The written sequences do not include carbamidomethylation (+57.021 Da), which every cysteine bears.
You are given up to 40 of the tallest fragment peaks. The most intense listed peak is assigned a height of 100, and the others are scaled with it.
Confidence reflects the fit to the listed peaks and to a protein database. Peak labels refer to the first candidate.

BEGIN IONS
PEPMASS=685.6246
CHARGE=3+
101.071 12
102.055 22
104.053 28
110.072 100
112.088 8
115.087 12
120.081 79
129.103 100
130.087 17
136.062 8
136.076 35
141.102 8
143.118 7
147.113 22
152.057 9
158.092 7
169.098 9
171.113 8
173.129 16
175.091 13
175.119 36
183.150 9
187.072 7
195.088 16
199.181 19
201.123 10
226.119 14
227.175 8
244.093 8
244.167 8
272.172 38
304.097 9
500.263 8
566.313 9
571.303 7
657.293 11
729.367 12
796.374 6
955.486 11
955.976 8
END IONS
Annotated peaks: 147.113 -> y1 +K, 195.088 -> b2 +HG, 657.293 -> b6, 129.103 -> y1-H2O, 130.087 -> y1-NH3, 566.313 -> y5-H3PO4, 796.374 -> y7-H3PO4, 102.055 -> imm(E), 110.072 -> imm(H), 112.088 -> imm(R-NH3), 120.081 -> imm(F), 136.076 -> imm(Y)
Interpretation: HGYIGEFEEVDDHRS(ph)GK
Confidence: strong
PTMs: phosphorylation on S15 | Chemical formula: C85H124N25O33P | Intensity explained: 55% | Bond coverage: 3 of 16

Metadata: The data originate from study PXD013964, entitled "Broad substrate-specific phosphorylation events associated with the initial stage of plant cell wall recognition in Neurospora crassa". Derived from Neurospora crassa. Cleaved with trypsin. Instrument: Q Exactive.